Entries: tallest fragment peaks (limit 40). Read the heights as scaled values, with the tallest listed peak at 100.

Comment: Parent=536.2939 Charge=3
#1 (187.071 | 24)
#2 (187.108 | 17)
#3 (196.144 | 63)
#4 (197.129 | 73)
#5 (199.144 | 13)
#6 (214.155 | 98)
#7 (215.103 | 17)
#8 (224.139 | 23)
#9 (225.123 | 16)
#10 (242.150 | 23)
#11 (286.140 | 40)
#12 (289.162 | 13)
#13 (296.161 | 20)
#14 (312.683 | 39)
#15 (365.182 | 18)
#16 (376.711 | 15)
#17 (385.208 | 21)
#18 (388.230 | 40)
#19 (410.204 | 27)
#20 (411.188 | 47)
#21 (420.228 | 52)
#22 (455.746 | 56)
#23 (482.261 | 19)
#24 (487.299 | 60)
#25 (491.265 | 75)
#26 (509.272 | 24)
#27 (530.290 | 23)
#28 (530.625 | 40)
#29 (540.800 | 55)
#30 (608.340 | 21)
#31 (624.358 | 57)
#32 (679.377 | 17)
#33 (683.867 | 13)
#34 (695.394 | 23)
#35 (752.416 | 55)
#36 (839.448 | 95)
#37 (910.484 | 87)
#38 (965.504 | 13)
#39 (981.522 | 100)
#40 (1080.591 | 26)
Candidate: QIADVVAASGAHVVNR
Match confidence: high
Modifications: none; Formula: C68H115N23O22; Error: +0.7 ppm; Matched intensity: 89%; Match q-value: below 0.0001; From protein: 4-hydroxy-tetrahydrodipicolinate reductase (dapB, Q8KBD8); Protein positions: 14-29; Organism: Chlorobaculum tepidum; Neutral mass: 1605.860 Da; Residues whose order the peaks leave open: Q1-I2, A3-V5, N15-R16
Labelled peaks:
mz,ion
289.162,y2
388.230,y3
487.299,y4
624.358,y5
312.683,y5++
695.394,y6
752.416,y7
376.711,y7++
839.448,y8
420.228,y8++
910.484,y9
455.746,y9++
981.522,y10
491.265,y10++
1080.591,y11
540.800,y11++
242.150,b2
482.261,y10-H2O++
224.139,b2-H2O
225.123,b2-NH3
296.161,b3-NH3
410.204,b4-H2O
411.188,b4-NH3
509.272,b5-H2O
608.340,b6-H2O
679.377,b7-H2O
965.504,b11-H2O
214.155,a2
530.290,precursor-H2O+++
187.071,internal AD
187.108,internal DV-CO
199.144,internal VV
215.103,internal DV
286.140,internal ADV
385.208,internal ADVV
530.625,precursor-H2O+++ M+1

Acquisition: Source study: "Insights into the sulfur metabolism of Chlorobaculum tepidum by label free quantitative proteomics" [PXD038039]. Organism: Chlorobaculum tepidum TLS. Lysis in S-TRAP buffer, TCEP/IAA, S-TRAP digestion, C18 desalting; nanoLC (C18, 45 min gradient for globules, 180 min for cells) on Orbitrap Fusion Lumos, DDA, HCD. Sample conditions: material: whole cell lysate; time: 40 hours post incubation. The proteins were cleaved with trypsin. The data were collected using HCD fragmentation.